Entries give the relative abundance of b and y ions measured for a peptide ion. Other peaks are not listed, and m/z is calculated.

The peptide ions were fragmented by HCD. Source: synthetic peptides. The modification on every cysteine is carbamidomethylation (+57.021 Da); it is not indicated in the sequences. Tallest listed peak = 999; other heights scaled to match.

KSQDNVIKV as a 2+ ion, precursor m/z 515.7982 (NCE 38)
```text
* 118.086 -> 63 [y1];
* 216.134 -> 66 [b2];
* 246.181 -> 999 [y2];
* 287.135 -> 40 [b5++];
* 336.669 -> 14 [b6++];
* 344.193 -> 68 [b3];
* 359.265 -> 102 [y3];
* 457.259 -> 21 [b8++];
* 458.334 -> 15 [y4];
* 459.220 -> 235 [b4];
* 573.263 -> 365 [b5];
* 672.331 -> 760 [b6];
* 687.404 -> 39 [y6];
* 785.415 -> 276 [b7];
* 815.462 -> 32 [y7];
* 902.494 -> 141 [y8];
* 913.510 -> 14 [b8]
```

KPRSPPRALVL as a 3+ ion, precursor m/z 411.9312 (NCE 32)
```text
* 132.102 -> 503 [y1];
* 231.170 -> 35 [y2];
* 410.251 -> 112 [b7++];
* 445.770 -> 232 [b8++];
* 502.312 -> 999 [b9++];
* 551.846 -> 677 [b10++];
* 553.346 -> 686 [y10++];
* 668.445 -> 33 [y6];
* 765.498 -> 24 [y7];
* 852.530 -> 34 [y8]
```

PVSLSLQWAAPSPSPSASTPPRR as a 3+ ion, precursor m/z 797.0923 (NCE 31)
```text
* 175.119 -> 213 [y1];
* 197.128 -> 532 [b2];
* 284.160 -> 460 [b3];
* 397.245 -> 119 [b4];
* 484.277 -> 184 [b5];
* 484.767 -> 176 [y9++];
* 525.326 -> 89 [y4];
* 576.810 -> 134 [y11++];
* 597.361 -> 67 [b6];
* 668.852 -> 723 [y13++];
* 704.371 -> 569 [y14++];
* 725.419 -> 168 [b7];
* 739.889 -> 757 [y15++];
* 832.929 -> 719 [y16++];
* 896.958 -> 442 [y17++];
* 953.500 -> 179 [y18++];
* 968.527 -> 74 [y9];
* 997.016 -> 509 [y19++];
* 1053.558 -> 202 [y20++];
* 1053.573 -> 202 [b10];
* 1097.074 -> 999 [y21++];
* 1146.608 -> 154 [y22++]
```

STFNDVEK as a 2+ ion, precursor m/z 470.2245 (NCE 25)
```text
* 147.113 -> 52 [y1];
* 189.087 -> 355 [b2];
* 276.155 -> 44 [y2];
* 336.155 -> 5 [b3];
* 375.224 -> 32 [y3];
* 376.185 -> 126 [y6++];
* 426.709 -> 108 [y7++];
* 450.198 -> 5 [b4];
* 490.251 -> 50 [y4];
* 565.225 -> 8 [b5];
* 604.294 -> 253 [y5];
* 664.294 -> 4 [b6];
* 751.362 -> 999 [y6];
* 793.336 -> 6 [b7];
* 852.410 -> 43 [y7]
```

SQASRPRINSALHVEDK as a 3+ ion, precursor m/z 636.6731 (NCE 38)
```text
* 147.113 -> 576 [y1];
* 216.098 -> 121 [b2];
* 262.140 -> 284 [y2];
* 391.182 -> 142 [y3];
* 490.251 -> 99 [y4];
* 584.813 -> 267 [b11++];
* 641.349 -> 999 [y11++];
* 641.355 -> 999 [b12++];
* 709.884 -> 812 [b13++];
* 759.418 -> 145 [b14++];
* 823.940 -> 234 [b15++];
* 881.453 -> 87 [b16++]
```

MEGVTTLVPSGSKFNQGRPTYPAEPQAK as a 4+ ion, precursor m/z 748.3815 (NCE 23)
```text
* 147.113 -> 17 [y1];
* 218.150 -> 20 [y2];
* 261.090 -> 503 [b2];
* 318.112 -> 315 [b3];
* 370.701 -> 8 [y7++];
* 417.180 -> 210 [b4];
* 443.261 -> 114 [y4];
* 518.228 -> 38 [b5];
* 619.276 -> 22 [b6];
* 643.341 -> 5 [y6];
* 657.844 -> 17 [y12++];
* 659.338 -> 13 [y18+++];
* 688.348 -> 15 [y19+++];
* 720.699 -> 797 [y20+++];
* 721.873 -> 6 [y13++];
* 732.360 -> 51 [b7];
* 740.394 -> 39 [y7];
* 753.722 -> 336 [y21+++];
* 778.894 -> 12 [y14++];
* 791.417 -> 155 [y22+++];
* 825.099 -> 266 [y23+++];
* 831.428 -> 24 [b8];
* 852.429 -> 30 [y15++];
* 858.782 -> 999 [y24+++];
* 891.805 -> 71 [y25+++];
* 903.457 -> 23 [y8];
* 910.812 -> 638 [y26+++];
* 916.476 -> 8 [y16++];
* 948.804 -> 24 [b27+++];
* 953.826 -> 188 [y27+++];
* 959.992 -> 15 [y17++];
* 988.503 -> 27 [y18++];
* 1032.019 -> 18 [y19++];
* 1072.534 -> 33 [b11];
* 1080.545 -> 879 [y20++];
* 1101.557 -> 9 [y10];
* 1130.079 -> 92 [y21++];
* 1186.621 -> 31 [y22++];
* 1287.661 -> 7 [b13];
* 1287.669 -> 7 [y24++]
```